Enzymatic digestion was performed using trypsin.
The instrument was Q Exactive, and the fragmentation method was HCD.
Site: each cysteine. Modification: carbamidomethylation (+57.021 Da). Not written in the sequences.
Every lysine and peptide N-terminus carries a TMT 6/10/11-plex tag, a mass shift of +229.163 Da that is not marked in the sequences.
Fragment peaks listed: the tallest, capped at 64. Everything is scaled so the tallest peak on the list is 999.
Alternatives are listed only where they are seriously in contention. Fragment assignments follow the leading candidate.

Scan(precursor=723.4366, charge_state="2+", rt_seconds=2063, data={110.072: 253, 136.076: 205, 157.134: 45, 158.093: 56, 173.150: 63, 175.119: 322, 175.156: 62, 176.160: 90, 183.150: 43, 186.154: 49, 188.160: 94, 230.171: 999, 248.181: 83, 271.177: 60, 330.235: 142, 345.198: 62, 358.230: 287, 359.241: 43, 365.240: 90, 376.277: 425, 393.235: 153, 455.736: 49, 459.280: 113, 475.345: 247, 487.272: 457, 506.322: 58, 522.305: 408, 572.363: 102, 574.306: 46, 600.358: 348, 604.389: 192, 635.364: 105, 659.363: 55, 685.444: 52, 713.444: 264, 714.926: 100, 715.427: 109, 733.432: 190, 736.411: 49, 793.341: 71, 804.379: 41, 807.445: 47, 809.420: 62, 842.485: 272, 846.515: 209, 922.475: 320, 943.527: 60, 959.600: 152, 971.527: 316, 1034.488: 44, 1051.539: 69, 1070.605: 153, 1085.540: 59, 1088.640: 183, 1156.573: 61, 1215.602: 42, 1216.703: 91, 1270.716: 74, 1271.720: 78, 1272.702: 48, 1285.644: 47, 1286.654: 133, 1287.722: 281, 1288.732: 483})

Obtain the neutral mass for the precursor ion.
A neutral mass of 1444.859 Da follows from (m/z − 1.00728) × 2.

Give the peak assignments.
m/z 376.277: y1
m/z 475.345: y2
m/z 604.389: y3
m/z 733.432: y4
m/z 846.515: y5
m/z 959.600: y6
m/z 1088.640: y7
m/z 358.230: b1
m/z 487.272: b2
m/z 600.358: b3
m/z 713.444: b4
m/z 842.485: b5
m/z 971.527: b6
m/z 1070.605: b7
m/z 715.427: y4-H2O
m/z 330.235: a1
m/z 459.280: a2
m/z 572.363: a3
m/z 685.444: a4
m/z 943.527: a6
m/z 714.926: prec-NH3++
m/z 230.171: intact tag

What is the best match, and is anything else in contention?
QELLEEVK
Match confidence: firm, 99%
Further peaks fit a co-eluting peptide: YLETADYAIR (2+, m/z 722.39): y1 175.119, y3 359.241, b2 506.322, y4 522.305, b3 635.364, b4 736.411, b5 807.445, y7 809.420, b6 922.475, y9 1051.539, b7 1085.540, b8 1156.573